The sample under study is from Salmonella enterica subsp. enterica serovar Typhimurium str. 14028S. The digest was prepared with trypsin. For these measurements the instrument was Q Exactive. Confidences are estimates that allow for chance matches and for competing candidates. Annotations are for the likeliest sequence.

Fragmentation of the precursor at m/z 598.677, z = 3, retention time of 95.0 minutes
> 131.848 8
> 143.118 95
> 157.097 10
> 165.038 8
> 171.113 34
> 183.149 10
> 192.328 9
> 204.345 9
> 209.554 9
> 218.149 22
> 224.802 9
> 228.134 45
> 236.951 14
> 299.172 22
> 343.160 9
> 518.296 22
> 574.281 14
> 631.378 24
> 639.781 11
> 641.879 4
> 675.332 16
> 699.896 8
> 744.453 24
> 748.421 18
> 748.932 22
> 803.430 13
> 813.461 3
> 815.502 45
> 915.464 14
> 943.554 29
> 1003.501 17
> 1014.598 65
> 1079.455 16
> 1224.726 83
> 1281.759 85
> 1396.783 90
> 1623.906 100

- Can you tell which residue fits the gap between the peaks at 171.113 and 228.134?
  They sit 57.021 apart, and that matches glycine (G) (residue mass 57.021).

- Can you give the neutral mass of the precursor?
  1793.009 Da. Working: subtract the proton mass 1.00728 from the m/z, then multiply by 3.

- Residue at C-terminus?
  The residue is lysine (K).

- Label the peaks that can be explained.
  1623.906: y17, 143.118: a2, 1396.783: y14, 1281.759: y13, 1224.726: y12, 1014.598: y10, 815.502: y8, 228.134: b3, 171.113: b2, 943.554: y9, 744.453: y7, 631.378: y6, 299.172: b4, 218.149: y2, 518.296: y5, 748.421: y15 2+, 157.097: internal VG, 343.160: internal GAVN(+0.98)

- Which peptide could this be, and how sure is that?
  AVGAVN(+0.98)GPIAQAILGKDAK
Confidence in the match: 90%

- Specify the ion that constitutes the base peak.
  Peak m/z 1623.906 -> y17: the last 17 residues (GAVNGPIAQAILGKDAK), charge 1+.

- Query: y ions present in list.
  y2, y5, y6, y7, y8, y9, y10, y12, y13, y14, y15 and y17.

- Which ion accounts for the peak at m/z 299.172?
  m/z 299.172 is labelled b4, which refers to the first 4 residues (AVGA), charge 1+.

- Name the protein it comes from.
  Enolase (eno, P64076, Salmonella typhimurium), residues 67 to 85 (not unique: other genes encoding it, 2).